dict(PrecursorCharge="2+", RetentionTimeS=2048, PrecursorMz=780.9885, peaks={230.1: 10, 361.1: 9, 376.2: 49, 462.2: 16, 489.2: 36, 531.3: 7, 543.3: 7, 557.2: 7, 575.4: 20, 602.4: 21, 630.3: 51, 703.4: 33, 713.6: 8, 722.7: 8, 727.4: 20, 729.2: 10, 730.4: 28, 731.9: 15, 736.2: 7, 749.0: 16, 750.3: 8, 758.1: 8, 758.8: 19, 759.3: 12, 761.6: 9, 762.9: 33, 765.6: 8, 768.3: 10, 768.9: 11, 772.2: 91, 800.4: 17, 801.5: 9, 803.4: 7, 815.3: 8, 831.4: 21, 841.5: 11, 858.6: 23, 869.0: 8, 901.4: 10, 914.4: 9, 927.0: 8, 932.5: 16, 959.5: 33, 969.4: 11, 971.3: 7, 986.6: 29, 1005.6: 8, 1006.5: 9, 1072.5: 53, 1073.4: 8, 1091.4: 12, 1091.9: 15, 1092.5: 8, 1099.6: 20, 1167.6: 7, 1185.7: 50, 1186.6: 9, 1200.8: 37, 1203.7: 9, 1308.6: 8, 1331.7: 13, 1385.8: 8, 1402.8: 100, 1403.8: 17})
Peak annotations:
376.2	y1 +K(+229.16)
489.2	y2 +I
602.4	y3 +I
730.4	y4 +Q
858.6	y5 +Q
986.6	y6 +Q
1099.6	y7 +L
1200.8	y8 +T
361.1	b1 +(+229.16)-M
462.2	b2 +T
575.4	b3 +L
703.4	b4 +Q
831.4	b5 +Q
959.5	b6 +Q
1072.5	b7 +I
1185.7	b8 +I
841.5	y5-NH3
557.2	b3-H2O
1167.6	b8-H2O
803.4	a5
772.2	prec-H2O²⁺
1073.4	b7 M+1
1186.6	b8 M+1
Proposed peptides:
1. (+229.16)-MTLQQQIIK(+229.16) | 0.99
Mods: a TMT 6/10/11-plex tag on the N-terminus and a TMT 6/10/11-plex tag on K9 | Chemical formula: C64[13C]8H127N15[15N]2O18S | Theoretical neutral mass: 1559.9475 Da | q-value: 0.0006 | Organism: Escherichia coli | Neutral mass: 1559.962 Da | Residues the ladder does not order: none

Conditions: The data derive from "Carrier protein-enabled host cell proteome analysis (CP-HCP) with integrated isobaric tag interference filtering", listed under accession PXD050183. The sample was obtained from Escherichia coli. Conditions of this sample: strain: DH5-alpha; material: cell lysate digest; medium: LB broth. Proteins were subjected to digestion with trypsin. Spectra from Orbitrap Fusion, fragmentation method CID. Fragment m/z values are accurate only to about 0.5.